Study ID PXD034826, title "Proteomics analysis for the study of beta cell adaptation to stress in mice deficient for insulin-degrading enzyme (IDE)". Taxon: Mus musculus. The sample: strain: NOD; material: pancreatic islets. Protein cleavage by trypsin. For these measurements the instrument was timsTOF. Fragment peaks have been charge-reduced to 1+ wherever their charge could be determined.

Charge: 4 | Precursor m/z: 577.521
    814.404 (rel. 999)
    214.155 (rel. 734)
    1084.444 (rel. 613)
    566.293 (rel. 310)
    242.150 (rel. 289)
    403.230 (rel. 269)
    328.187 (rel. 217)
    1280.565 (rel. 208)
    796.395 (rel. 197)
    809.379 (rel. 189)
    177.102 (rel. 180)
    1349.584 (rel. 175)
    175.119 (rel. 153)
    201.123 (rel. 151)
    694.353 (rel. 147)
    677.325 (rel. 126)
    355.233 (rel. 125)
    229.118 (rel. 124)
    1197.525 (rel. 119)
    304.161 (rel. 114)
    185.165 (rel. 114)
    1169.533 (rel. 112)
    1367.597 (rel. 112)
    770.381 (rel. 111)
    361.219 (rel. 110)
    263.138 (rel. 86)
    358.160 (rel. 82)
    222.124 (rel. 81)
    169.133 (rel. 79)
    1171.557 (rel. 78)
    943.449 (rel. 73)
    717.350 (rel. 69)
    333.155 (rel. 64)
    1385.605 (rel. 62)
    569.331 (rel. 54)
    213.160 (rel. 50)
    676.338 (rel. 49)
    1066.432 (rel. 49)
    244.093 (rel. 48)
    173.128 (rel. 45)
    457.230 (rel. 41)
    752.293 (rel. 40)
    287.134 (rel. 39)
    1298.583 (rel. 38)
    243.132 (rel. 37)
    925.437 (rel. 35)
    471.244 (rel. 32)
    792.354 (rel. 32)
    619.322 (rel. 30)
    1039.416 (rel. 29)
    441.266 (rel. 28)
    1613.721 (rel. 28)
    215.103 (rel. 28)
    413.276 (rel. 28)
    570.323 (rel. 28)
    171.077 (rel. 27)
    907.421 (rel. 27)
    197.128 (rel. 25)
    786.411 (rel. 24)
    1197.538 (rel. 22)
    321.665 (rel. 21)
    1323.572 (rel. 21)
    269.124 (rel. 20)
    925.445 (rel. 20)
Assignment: [+57.0215]-FQSSHHSTDITSLDQYVER - moderate
Fragment ions: 175.119 y1; 177.102 a1; 287.134 y2-NH3; 304.161 y2; 333.155 b2; 403.230 y3; 566.293 y4; 676.338 y5-H2O; 677.325 y5-NH3; 694.353 y5; 792.354 y6-NH3; 809.379 y6; 1066.432 b9-H2O; 1084.444 b9; 1169.533 a10; 1197.525 b10; 1280.565 b11-H2O; 1298.583 b11; 1367.597 b12-H2O; 1385.605 b12; 1613.721 b14